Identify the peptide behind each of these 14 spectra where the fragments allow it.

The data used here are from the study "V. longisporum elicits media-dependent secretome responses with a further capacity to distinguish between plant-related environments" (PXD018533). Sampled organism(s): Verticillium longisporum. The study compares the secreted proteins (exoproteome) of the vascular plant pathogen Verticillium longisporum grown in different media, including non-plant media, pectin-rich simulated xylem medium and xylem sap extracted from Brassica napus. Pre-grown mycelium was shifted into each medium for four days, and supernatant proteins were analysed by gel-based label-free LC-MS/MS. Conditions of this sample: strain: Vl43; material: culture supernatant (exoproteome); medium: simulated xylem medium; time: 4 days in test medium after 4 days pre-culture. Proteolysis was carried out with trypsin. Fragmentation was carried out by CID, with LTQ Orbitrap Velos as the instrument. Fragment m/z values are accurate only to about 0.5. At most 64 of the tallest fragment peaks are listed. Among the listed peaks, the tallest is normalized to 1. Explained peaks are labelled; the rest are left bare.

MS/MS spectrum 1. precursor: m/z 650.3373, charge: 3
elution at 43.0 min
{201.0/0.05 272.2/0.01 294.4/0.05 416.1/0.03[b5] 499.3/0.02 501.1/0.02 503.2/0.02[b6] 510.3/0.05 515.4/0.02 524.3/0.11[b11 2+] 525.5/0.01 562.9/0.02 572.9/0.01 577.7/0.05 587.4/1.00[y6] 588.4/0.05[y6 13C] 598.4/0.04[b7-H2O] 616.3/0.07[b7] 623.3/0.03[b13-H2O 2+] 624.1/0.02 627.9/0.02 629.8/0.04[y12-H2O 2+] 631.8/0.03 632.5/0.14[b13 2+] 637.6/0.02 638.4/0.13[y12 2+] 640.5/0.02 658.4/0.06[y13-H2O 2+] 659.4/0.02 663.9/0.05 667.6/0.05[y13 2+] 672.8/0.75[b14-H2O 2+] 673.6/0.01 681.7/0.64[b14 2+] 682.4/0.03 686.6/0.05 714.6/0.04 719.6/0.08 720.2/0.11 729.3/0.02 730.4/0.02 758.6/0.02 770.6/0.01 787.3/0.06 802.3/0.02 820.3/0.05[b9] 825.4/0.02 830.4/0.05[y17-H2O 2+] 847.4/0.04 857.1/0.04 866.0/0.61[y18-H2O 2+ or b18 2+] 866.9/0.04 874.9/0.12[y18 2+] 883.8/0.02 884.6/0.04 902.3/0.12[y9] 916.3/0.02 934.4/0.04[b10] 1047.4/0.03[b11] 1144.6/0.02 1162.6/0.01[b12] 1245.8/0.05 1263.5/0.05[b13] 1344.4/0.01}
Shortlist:
1) TVAGSSLGFNIDTVPNTGAK - 99%
Elemental formula: C84H137N23O30
Precursor mass error: -0.1 ppm
Observed mass: 1947.990 Da
Residues the ladder does not order: T1-V2, A3-S5, P15-K20

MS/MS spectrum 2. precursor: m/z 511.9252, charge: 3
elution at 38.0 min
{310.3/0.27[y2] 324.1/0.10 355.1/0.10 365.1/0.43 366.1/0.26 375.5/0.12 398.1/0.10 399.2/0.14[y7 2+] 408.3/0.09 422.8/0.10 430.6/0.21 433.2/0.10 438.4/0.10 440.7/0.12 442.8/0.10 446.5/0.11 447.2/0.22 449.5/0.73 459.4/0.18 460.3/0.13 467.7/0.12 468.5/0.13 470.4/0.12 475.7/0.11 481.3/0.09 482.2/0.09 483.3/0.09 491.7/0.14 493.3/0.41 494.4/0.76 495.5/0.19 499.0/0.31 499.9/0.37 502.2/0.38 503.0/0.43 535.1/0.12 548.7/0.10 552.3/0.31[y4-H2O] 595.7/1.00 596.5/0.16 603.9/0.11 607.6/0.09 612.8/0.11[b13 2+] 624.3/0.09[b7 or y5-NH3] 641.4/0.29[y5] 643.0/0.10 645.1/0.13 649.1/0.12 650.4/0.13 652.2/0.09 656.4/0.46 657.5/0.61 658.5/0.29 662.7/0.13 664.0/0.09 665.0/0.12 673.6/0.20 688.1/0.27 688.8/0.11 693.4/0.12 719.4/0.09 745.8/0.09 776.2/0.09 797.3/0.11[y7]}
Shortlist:
1) GTYASSGLGVAM[+15.9949]LYK - 90%
Elemental formula: C68H108N16O22S
Precursor mass error: -0.5 ppm
Observed mass: 1532.754 Da
Residues the ladder does not order: G1-L8, G9-V10, A11-L13, Y14-K15

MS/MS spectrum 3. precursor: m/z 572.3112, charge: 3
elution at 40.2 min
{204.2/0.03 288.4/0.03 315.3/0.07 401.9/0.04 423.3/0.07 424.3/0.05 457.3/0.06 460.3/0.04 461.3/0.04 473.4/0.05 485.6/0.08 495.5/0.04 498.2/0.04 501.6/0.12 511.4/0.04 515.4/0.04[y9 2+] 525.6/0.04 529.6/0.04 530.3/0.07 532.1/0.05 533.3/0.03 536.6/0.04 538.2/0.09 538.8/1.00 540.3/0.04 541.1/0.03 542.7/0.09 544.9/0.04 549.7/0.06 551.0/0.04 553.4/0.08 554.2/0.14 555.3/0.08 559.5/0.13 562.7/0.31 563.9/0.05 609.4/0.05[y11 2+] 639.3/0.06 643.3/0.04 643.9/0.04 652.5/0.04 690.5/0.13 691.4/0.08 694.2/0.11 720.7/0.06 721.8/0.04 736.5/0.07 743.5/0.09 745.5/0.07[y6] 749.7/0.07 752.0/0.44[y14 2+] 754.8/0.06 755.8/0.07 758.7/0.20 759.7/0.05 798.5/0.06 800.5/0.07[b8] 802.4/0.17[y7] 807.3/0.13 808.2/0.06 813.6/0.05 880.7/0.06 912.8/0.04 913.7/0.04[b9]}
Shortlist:
1) LVPGMTSNIGYQPLPK - 90%
Elemental formula: C78H127N19O22S
Precursor mass error: -0.4 ppm
Observed mass: 1713.912 Da
Residues the ladder does not order: L1-V2, P3-M5, T6-S7, Y11-K16

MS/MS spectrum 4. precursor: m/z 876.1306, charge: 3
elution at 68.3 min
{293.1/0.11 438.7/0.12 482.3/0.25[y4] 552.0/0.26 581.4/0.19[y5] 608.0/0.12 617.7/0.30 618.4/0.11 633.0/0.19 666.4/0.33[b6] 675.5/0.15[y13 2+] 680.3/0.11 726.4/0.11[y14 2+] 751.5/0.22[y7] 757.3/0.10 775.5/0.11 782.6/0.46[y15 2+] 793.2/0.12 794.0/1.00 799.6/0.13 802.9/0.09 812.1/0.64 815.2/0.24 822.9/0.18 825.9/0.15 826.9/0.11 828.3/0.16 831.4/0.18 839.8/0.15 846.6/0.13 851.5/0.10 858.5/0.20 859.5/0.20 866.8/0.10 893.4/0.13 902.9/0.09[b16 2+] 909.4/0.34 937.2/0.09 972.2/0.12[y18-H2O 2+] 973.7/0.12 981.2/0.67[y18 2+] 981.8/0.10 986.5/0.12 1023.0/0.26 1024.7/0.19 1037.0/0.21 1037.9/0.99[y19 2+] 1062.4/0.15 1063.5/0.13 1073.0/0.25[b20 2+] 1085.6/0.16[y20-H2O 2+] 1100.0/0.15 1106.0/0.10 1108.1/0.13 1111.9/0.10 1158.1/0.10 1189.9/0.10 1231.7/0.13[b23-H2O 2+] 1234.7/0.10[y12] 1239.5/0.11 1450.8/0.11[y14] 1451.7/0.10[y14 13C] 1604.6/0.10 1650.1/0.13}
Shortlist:
1) DLPLINPNWLTDPTDVAVAVATYK - 90%
Elemental formula: C121H188N28O37
Precursor mass error: +0.4 ppm
Observed mass: 2625.370 Da
Residues the ladder does not order: D1-I5, P7-W9, P13-V16, V18-A19, A21-K24

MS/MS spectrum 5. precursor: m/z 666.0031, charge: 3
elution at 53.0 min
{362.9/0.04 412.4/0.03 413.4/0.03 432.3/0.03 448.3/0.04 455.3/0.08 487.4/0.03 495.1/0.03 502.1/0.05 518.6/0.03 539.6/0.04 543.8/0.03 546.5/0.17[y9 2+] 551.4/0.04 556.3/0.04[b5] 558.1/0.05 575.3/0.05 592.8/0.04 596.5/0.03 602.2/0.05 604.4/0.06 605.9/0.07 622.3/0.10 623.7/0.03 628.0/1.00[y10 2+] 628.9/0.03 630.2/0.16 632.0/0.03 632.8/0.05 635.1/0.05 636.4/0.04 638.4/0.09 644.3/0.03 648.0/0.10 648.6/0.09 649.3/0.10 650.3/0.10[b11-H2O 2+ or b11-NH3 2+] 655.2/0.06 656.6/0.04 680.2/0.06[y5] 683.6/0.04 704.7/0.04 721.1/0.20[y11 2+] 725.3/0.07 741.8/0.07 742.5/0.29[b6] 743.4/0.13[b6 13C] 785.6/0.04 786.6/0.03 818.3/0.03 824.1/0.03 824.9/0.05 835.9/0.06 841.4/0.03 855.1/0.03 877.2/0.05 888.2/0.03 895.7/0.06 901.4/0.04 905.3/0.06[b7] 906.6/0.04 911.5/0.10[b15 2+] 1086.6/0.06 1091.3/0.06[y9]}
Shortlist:
1) SQNLLWYPVSQYDNIR - 90%
Elemental formula: C91H134N24O27
Precursor mass error: +1.2 ppm
Observed mass: 1994.987 Da
Residues the ladder does not order: S1-L5, P8-Q11, Y12-I15

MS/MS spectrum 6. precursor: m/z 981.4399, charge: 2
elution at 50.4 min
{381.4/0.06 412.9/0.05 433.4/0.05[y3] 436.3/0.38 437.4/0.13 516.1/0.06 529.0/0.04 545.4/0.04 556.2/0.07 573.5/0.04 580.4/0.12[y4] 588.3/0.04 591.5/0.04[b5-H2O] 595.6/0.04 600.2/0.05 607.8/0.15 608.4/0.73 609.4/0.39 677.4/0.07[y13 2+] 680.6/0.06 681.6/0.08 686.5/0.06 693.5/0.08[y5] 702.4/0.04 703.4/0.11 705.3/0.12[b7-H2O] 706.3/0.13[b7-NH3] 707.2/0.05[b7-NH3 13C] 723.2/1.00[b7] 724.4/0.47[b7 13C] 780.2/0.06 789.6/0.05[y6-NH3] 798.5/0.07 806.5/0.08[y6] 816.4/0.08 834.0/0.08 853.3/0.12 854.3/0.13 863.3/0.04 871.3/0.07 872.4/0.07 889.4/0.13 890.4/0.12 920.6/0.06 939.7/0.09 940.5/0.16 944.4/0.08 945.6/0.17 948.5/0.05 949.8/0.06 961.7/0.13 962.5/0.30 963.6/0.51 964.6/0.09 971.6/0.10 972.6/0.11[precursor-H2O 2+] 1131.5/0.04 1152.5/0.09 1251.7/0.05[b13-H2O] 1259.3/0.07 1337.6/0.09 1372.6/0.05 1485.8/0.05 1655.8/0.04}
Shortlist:
1) QMSFDGGAGASM[+15.9949]IIFEER - 75%
2) QM[+15.9949]SFDGGAGASMIIFEER - 15%
Observed mass: 1960.865 Da

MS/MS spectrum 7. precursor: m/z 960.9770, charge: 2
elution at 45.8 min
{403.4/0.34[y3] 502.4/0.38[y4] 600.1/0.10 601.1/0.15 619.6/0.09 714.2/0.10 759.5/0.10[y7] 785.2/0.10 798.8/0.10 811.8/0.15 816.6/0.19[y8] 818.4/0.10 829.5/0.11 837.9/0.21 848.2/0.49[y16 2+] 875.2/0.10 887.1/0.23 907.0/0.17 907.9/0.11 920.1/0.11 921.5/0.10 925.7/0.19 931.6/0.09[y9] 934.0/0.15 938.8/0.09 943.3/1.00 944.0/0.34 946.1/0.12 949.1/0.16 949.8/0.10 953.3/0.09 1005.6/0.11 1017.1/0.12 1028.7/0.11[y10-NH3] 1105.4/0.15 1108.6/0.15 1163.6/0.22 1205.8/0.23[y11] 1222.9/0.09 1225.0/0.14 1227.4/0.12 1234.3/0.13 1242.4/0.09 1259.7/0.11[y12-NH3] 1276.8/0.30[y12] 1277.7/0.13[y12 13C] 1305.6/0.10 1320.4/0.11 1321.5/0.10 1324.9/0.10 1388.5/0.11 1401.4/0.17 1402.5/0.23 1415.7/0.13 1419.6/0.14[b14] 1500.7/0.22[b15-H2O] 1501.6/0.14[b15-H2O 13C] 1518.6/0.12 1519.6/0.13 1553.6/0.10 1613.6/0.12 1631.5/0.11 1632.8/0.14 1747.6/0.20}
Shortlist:
1) ILAAFEAC[+57.0215]NDGGTVVLDR - 99%
Elemental formula: C82H133N23O28S
Precursor mass error: -0.9 ppm
Observed mass: 1919.939 Da
Residues the ladder does not order: A3-E6, C8-N9, G12-V14, L16-R18

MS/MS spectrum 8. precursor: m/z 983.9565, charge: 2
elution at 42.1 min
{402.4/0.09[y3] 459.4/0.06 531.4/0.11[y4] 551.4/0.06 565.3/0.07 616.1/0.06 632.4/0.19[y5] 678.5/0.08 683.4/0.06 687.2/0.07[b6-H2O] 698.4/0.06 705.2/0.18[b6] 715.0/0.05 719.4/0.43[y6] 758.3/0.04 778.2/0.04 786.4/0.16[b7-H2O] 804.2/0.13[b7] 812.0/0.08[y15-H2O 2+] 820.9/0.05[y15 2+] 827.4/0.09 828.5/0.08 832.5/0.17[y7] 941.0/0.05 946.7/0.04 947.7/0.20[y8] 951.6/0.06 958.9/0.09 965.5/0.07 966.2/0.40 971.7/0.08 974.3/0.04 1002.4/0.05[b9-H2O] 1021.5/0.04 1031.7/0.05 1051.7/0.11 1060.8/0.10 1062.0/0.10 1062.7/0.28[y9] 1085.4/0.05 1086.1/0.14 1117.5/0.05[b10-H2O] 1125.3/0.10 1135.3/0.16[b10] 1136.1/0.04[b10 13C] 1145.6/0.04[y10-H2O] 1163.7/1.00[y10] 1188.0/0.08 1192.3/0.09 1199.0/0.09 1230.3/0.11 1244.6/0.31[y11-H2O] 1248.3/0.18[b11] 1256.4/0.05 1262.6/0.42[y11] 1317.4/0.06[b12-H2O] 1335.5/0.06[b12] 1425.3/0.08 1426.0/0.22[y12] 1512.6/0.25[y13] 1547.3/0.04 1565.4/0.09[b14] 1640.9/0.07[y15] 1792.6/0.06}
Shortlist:
1) YYGASYVTDDLSTENLR - 99%
Elemental formula: C86H127N21O32
Precursor mass error: +1.4 ppm
Observed mass: 1965.898 Da
Residues the ladder does not order: G3-A4, N15-R17

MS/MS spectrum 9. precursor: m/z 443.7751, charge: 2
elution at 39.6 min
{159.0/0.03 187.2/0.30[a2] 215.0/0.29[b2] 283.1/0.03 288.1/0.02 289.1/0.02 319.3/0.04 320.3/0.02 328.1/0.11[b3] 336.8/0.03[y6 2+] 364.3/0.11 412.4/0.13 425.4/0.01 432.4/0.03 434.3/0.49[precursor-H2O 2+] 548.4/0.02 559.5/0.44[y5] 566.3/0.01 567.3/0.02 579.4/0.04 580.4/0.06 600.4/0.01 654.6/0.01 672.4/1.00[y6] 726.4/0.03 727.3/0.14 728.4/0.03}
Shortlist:
1) TLLPAMIK - 90%
Elemental formula: C41H75N9O10S
Precursor mass error: -0.1 ppm
Observed mass: 885.536 Da
Residues the ladder does not order: T1-L2, P4-K8

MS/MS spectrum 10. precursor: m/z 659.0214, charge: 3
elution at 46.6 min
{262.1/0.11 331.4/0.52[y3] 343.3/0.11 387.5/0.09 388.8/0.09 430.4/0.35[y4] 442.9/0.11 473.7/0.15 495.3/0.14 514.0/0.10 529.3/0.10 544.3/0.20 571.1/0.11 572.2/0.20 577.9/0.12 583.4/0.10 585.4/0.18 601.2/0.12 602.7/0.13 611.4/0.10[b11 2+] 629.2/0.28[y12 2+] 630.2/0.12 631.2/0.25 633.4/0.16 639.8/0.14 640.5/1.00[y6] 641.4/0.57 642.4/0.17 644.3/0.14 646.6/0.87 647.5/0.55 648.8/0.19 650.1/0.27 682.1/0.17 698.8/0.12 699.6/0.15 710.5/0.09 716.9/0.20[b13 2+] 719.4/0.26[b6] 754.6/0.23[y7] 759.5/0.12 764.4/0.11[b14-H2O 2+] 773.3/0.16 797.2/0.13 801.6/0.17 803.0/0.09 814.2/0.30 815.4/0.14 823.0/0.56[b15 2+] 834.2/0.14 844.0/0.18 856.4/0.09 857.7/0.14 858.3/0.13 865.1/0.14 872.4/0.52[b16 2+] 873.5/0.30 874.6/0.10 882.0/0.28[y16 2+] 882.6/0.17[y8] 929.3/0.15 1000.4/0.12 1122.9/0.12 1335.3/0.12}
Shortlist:
1) IVTEYLDGTTQNPLVVGR - 99%
Elemental formula: C87H143N23O29
Precursor mass error: +0.1 ppm
Observed mass: 1974.042 Da
Residues the ladder does not order: I1-V2, T3-L6, D7-T10, G17-R18

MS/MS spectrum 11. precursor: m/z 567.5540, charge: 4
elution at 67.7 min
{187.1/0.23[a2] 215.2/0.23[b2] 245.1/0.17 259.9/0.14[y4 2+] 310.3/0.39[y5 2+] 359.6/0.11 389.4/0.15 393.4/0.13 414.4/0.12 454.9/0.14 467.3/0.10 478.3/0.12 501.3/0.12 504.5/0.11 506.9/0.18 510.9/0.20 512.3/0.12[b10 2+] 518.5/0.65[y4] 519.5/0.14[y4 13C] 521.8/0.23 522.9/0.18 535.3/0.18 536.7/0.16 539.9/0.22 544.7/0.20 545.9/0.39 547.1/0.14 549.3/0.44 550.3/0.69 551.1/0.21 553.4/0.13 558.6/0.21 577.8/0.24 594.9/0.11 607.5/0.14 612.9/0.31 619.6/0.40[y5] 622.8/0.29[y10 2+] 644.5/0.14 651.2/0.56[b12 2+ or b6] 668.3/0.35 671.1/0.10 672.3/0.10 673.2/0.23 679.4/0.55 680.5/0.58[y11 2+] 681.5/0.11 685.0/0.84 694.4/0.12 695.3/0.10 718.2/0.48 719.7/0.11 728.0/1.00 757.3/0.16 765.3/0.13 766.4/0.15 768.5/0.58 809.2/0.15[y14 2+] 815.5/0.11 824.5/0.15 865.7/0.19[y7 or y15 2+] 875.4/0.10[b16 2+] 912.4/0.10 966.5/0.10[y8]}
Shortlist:
1) DVPIILSGLDYDTFVTPVFR - 99%
Elemental formula: C107H163N23O31
Precursor mass error: -0.7 ppm
Observed mass: 2266.187 Da
Residues the ladder does not order: D1-V2, P3-L6, S7-L9, Y11-D12, T13-V15, P17-R20

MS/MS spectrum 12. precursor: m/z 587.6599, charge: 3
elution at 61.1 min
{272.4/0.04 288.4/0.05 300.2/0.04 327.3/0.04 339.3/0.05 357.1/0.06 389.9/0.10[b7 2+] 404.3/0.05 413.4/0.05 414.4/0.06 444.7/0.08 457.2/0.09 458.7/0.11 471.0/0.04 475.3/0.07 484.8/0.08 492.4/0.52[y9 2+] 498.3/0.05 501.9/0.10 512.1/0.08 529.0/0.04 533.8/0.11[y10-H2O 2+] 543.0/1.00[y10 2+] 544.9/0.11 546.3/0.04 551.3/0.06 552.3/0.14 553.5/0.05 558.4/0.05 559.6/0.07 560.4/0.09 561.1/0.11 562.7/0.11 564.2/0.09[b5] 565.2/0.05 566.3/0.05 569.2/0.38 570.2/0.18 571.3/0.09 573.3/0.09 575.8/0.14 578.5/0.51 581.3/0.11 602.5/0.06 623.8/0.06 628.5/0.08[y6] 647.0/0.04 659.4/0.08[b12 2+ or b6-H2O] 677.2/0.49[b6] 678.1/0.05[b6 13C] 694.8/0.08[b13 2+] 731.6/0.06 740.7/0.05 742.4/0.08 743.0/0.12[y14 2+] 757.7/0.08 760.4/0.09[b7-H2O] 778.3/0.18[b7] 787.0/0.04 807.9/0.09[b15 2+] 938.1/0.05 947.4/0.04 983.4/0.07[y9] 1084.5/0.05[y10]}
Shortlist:
1) YITDAITPEEAIALLK - 90%
Elemental formula: C81H133N17O26
Precursor mass error: -1.6 ppm
Observed mass: 1759.958 Da
Residues the ladder does not order: Y1-I2, T3-A5, P8-E10, A11-A13

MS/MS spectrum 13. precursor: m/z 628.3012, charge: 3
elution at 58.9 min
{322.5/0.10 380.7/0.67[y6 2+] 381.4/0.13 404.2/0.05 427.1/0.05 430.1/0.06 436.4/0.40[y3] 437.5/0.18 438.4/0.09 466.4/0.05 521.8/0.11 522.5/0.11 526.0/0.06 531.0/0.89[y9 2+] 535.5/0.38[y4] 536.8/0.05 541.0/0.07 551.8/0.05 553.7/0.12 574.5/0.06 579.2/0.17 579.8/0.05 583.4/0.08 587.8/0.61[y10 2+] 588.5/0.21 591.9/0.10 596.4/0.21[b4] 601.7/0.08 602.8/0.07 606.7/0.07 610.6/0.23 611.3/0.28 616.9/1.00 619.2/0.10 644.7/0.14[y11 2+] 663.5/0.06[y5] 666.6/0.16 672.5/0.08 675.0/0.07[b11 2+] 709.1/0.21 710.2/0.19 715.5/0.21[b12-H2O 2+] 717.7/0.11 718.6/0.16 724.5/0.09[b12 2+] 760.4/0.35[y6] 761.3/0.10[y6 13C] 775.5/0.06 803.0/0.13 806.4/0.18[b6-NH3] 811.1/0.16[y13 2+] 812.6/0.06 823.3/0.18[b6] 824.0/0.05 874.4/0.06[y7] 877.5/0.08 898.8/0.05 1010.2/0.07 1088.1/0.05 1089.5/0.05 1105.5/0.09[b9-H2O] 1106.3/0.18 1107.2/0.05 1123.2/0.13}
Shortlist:
1) FDWFLNADNPQVNFR - 99%
Elemental formula: C88H119N23O24
Precursor mass error: +1.0 ppm
Observed mass: 1881.882 Da
Residues the ladder does not order: F1-D2, W3-F4, A7-D8, N13-R15

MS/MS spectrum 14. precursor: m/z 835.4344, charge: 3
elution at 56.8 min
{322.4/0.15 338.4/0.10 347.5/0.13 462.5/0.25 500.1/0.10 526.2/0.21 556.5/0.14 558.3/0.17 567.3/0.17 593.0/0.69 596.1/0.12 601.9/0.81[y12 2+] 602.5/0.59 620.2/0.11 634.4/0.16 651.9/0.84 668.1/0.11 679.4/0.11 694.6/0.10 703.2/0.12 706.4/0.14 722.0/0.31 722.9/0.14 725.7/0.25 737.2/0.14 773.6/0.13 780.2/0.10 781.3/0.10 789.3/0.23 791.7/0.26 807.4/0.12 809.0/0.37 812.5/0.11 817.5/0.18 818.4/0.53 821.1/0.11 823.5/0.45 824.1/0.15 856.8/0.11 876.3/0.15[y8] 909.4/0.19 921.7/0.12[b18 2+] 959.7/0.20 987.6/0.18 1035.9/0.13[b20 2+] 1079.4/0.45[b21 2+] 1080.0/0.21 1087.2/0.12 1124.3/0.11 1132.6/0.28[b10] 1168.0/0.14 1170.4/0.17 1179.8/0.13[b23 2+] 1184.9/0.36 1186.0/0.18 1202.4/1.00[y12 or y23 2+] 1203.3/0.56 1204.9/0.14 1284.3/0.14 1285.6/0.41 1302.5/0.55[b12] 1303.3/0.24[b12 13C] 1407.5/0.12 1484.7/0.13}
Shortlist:
1) TC[+57.0215]DSITLNNIAVPAGTTLDLSSLK - 90%
Elemental formula: C106H182N28O39S
Precursor mass error: -1.0 ppm
Observed mass: 2503.281 Da
Residues the ladder does not order: T1-I10, A11-V12, P13-T16, T17-L18, D19-L20, S22-L23